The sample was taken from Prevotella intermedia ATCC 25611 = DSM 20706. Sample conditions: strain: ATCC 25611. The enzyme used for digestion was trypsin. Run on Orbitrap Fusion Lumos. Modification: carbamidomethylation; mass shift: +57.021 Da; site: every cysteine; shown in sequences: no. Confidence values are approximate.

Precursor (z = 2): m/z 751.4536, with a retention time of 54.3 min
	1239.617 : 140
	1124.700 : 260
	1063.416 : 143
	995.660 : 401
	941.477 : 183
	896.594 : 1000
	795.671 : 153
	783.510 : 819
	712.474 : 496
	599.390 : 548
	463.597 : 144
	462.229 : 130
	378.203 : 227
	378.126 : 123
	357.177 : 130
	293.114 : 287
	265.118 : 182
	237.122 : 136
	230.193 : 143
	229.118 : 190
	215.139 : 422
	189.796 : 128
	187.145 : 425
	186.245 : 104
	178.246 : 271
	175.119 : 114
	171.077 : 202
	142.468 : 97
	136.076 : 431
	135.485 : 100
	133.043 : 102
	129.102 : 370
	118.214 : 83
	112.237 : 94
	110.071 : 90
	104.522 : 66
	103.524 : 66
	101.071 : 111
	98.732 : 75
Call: TLYEVIALPLTIR (high)
Mods: none; Calculated mass: 1500.8916 Da; Precursor error: +0.7 ppm; Intensity explained: 63%; Neutral mass: 1500.893 Da
Explained peaks: immonium Y = 136.076, y(1) = 175.119, a(2) = 187.145, b(2) = 215.139, int. EV = 229.118, int. YE-CO = 265.118, int. YE = 293.114, b(3) = 378.203, y(5) = 599.390, y(6) = 712.474, y(7) = 783.510, y(8) = 896.594, y(9) = 995.660, y(10) = 1124.700